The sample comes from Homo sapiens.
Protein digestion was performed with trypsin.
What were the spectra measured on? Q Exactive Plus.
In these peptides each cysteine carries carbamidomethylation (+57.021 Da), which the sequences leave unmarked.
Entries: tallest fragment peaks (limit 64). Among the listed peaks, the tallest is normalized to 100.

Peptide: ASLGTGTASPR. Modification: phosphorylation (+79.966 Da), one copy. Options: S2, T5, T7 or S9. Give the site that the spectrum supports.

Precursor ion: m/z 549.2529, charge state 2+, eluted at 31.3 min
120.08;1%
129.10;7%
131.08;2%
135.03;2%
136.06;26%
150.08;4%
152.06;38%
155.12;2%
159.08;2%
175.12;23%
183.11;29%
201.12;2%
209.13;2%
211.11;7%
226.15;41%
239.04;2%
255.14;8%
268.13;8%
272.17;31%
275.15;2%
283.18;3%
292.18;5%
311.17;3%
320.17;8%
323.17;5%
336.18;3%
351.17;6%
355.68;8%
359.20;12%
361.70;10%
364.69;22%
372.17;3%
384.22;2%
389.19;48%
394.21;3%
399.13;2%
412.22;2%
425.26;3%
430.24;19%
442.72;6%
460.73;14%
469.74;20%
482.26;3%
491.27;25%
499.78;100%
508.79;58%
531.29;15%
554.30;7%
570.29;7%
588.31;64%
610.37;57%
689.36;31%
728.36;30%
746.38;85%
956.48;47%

Assigned site S2: AS(ph)LGTGTASPR. Looking at b_2 at 239.04, y_7 at 689.36 and y_8 at 746.38, the match is with S2, not with T5. Placement on S2 fits y_6 at 588.31, y_7 at 689.36 and y_8 at 746.38; placement on T7 does not. Looking at y_4 at 430.24, y_7 at 689.36 and y_8 at 746.38, the match is with S2, not with S9.

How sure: very high, 99%
Assigned peaks: 175.12 y_1 | 239.04 b_2 | 255.14 y_2-NH3 | 272.17 y_2 | 311.17 b_4-H3PO4 | 336.18 y_7-H2O 2+ | 359.20 y_3 | 364.69 y_8-H2O 2+ | 412.22 b_5-H3PO4 | 430.24 y_4 | 531.29 y_5 | 588.31 y_6 | 689.36 y_7 | 728.36 b_9-H3PO4 | 746.38 y_8